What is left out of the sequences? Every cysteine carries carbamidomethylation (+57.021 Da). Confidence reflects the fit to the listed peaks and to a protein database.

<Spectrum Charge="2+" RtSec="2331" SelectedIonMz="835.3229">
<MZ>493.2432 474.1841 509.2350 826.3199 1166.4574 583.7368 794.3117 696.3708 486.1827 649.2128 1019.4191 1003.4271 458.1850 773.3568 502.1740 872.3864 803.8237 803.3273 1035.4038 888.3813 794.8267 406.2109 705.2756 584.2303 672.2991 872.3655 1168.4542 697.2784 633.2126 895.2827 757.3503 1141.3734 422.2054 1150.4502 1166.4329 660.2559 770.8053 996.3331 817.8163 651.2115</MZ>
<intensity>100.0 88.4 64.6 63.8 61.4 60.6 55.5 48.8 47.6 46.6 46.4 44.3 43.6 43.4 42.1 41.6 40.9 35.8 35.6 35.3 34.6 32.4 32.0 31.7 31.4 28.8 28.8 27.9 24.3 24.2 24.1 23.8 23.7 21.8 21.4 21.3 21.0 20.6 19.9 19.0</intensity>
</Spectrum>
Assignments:
- y3 +M(+15.99)QK, 422.21
- y4 +S, 509.24
- y5 +Y, 672.30
- y6 +T, 773.36
- y7 +D, 888.38
- y8 +M, 1019.42
- y9 +M(+15.99), 1166.46
- y9^2, 583.74
- y11^2 +GW, 705.28
- y12^2 +M, 770.81
- b4-H2O, 486.18
- b5-H2O, 633.21
- parent-CH4SO^2, 803.33
- parent-H2O^2, 826.32
- parent-CH4SO^2+i, 803.82
Interpretation: EMGWM(+15.99)MDTYSM(+15.99)QK [low]; or EM(+15.99)GWMMDTYSM(+15.99)QK [very low]; or EMGWM(+15.99)M(+15.99)DTYSMQK [very low]; or EM(+15.99)GWMM(+15.99)DTYSMQK [very low]
The peaks do not settle the modification site.
Protein: Glutamate dehydrogenase (NEF87_004432, A0ABY6HZ48); Position in protein: 153-165

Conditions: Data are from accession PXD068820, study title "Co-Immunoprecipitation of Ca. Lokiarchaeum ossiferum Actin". The analysed material came from Candidatus Lokiarchaeum ossiferum. Sample details: material: formaldehyde-crosslinked cell lysate; treatment: IgG beads (control); extract: immunoprecipitation, on-bead digest. The sample was digested using trypsin. The mass spectrometer used for acquisition was timsTOF HT.